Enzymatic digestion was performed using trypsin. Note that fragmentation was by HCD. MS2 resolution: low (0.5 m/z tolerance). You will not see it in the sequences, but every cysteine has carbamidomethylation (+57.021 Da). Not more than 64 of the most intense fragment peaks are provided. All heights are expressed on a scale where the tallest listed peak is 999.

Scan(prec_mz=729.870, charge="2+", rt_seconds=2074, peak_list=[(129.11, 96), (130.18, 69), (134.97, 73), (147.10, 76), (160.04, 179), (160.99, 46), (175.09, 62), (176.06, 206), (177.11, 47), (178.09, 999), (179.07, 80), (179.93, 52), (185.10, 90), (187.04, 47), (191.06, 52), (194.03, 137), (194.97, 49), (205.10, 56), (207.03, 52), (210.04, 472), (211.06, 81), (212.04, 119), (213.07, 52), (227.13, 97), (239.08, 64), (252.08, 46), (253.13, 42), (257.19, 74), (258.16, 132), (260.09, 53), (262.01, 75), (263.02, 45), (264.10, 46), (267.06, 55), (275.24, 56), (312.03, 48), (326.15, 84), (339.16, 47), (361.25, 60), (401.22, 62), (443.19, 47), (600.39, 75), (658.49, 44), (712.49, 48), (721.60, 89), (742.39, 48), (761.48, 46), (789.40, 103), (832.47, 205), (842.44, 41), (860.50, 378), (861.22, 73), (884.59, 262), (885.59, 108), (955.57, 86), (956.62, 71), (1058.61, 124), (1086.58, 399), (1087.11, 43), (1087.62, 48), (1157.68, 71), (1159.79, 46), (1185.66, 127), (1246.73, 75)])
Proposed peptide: EEEVSVSVPEVQK - 55%
Fragment assignments:
  147.10 y1
  275.24 y2
  600.39 y5
  129.11 y1-H2O
  257.19 y2-H2O
  258.16 y2-NH3
  955.57 y9-NH3
  742.39 b7-H2O